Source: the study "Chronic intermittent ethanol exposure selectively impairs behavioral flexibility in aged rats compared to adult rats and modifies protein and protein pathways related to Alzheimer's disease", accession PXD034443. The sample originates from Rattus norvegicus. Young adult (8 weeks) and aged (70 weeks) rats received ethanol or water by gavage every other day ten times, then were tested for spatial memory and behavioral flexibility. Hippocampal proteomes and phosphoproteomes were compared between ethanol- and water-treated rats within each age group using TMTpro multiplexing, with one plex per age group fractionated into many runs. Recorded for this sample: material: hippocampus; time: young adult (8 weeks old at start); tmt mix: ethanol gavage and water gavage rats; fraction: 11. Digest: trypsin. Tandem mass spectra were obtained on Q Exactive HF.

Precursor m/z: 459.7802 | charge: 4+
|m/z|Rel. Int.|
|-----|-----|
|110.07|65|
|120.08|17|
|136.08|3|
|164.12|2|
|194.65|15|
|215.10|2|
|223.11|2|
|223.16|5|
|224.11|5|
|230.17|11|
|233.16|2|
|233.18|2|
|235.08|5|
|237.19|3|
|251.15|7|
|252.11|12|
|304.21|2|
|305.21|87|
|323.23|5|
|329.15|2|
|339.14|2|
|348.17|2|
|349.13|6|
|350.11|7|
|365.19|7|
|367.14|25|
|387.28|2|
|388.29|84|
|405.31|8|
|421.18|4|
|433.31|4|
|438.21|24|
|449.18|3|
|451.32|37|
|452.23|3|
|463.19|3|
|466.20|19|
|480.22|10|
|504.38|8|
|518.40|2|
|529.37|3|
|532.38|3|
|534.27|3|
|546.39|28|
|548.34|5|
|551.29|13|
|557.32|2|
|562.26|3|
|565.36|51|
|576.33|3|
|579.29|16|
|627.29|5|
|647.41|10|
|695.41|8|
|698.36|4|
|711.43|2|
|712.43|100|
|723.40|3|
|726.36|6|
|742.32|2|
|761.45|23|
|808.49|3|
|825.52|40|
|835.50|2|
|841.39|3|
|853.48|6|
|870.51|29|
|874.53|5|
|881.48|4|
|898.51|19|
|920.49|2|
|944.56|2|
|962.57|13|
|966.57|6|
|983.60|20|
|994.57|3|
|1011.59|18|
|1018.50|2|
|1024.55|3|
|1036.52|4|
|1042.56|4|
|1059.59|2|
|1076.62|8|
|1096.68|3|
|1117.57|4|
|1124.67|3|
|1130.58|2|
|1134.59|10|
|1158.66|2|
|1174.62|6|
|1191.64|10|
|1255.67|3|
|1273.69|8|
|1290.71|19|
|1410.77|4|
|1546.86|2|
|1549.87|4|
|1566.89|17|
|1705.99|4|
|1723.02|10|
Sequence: IK[TMTpro]VDNHLFNK[TMTpro], probability 0.99
Mods: a TMTpro tag on K2 and a TMTpro tag on K10
Chemical formula: C72[13C]14H140N18[15N]4O21
Monoisotopic mass: 1835.0914 Da
Mass error: +0.1 ppm
Share of listed intensity explained: 65%
Backbone bonds with an ion: 9 of 9
Observed mass: 1835.092 Da
Order not shown by the fragments: none
Identified fragments:
  110.07 immonium H
  120.08 immonium F
  215.10 int. VD
  223.16 int. HL-CO
  224.11 int. NH-CO
  251.15 int. HL
  252.11 int. NH
  305.21 tag ion
  329.15 int. VDN
  365.19 int. NHL
  367.14 int. DNH
  433.31 y1-H2O
  451.32 y1
  466.20 int. VDNH
  480.22 int. DNHL
  504.38 int. K[TMTpro]V-CO
  518.40 a2
  529.37 b2-NH3
  532.38 int. K[TMTpro]V
  546.39 b2
  548.34 y2-NH3
  565.36 y2
  647.41 int. K[TMTpro]VD
  695.41 y3-NH3
  712.43 y3
  761.45 int. K[TMTpro]VDN
  808.49 y4-NH3
  825.52 y4
  874.53 b5
  962.57 y5
  983.60 a6
  994.57 b6-NH3
  1011.59 b6
  1059.59 y6-NH3
  1076.62 y6
  1096.68 a7
  1124.67 b7
  1174.62 y7-NH3
  1191.64 y7
  1273.69 y8-NH3
  1290.71 y8
  1705.99 y9-NH3
  1723.02 y9